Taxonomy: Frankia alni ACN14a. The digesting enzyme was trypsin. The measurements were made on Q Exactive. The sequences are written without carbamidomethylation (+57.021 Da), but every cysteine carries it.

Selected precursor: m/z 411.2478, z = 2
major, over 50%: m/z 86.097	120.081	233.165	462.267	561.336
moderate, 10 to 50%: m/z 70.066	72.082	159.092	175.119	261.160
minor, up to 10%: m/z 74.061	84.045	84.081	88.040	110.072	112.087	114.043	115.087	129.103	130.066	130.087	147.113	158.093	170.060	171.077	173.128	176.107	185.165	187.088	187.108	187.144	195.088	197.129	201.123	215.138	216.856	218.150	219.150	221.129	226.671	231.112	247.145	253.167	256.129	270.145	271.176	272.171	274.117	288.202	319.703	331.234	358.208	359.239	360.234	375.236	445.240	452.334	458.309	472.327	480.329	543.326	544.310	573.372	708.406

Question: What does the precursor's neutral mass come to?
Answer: Neutral mass = 2 × (m/z − 1.00728) = 820.481 Da.

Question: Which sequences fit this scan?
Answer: LFVSSLR, probability 99%

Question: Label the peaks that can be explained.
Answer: 120.08 -> immonium F | 86.10 -> immonium L/I | 233.17 -> a2 | 561.34 -> y5 | 462.27 -> y4 | 261.16 -> b2 | 175.12 -> y1 | 72.08 -> immonium V | 708.41 -> y6 | 219.15 -> FV-28 internal | 375.24 -> y3 | 271.18 -> y2-17 | 543.33 -> y5-18 | 158.09 -> y1-17 | 445.24 -> y4-17 | 288.20 -> y2 | 544.31 -> y5-17 | 173.13 -> SL-28 internal | 201.12 -> SL internal | 358.21 -> y3-17 | 112.09 -> immonium R-17 | 247.15 -> FV internal | 187.11 -> VS internal

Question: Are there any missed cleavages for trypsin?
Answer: None present.

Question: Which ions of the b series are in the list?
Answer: b2.

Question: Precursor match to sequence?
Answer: By calculation the m/z is 411.2476, which means an error of +0.4 ppm.

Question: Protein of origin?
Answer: ATP/GTP-binding protein (FRAAL5890, Q0RDF4), residues 259 to 265.